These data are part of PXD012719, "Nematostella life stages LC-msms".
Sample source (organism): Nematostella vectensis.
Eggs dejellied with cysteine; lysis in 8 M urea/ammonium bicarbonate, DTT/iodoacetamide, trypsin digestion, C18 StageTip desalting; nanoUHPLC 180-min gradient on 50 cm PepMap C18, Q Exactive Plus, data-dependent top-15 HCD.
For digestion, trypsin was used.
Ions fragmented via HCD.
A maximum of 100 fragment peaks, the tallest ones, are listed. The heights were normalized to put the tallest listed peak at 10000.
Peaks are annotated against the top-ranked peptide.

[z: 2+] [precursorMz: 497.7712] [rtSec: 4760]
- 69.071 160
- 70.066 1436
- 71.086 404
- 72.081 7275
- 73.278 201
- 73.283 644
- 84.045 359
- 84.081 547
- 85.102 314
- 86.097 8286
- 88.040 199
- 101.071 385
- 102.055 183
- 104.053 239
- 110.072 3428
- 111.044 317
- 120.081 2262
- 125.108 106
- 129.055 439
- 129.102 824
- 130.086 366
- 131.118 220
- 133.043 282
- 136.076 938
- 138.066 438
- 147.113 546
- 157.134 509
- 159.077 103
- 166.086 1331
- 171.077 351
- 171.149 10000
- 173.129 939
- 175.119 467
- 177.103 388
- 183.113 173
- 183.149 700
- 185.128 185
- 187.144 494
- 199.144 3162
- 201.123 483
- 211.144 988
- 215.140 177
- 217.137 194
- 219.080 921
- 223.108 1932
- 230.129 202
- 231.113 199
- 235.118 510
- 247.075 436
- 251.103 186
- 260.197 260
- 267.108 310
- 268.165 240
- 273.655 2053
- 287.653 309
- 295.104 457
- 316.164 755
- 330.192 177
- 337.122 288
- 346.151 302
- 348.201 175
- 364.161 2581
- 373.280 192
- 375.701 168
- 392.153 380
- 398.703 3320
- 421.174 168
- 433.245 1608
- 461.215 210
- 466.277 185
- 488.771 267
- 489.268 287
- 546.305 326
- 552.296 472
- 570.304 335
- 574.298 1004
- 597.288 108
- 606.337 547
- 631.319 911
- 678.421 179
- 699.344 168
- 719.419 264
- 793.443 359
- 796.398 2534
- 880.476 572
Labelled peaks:
70.07 Imm-P
72.08 Imm-V
84.05 Imm-E-H2O
86.10 Imm-L/I
102.06 Imm-E
110.07 Imm-H
120.08 Imm-F
166.09 y1
171.15 a2
183.15 int PL-CO
199.14 b2
211.14 int PL
223.11 y2
235.12 int HP
267.11 int EH
268.17 int PLG
346.15 int PEH-H2O
348.20 int HPL
364.16 int PEH
398.70 y7++
433.25 y4
461.22 int PEHP
488.77 precursor-H2O++
489.27 precursor-H2O++ 13C
570.30 y5
574.30 int PEHPL
631.32 int PEHPLG
699.34 y6
796.40 y7
Sequence: VVPEHPLGF (prob. 99%)
Modified residues: none; Calculated mass: 993.5284 Da; Backbone bonds with an ion: 6 of 8; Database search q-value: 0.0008; From protein: Very long-chain specific acyl-CoA dehydrogenase, mitochondrial (NEMVEDRAFT_v1g226991, A7SA87); Organism: Nematostella vectensis; Order not shown by the fragments: P6-L7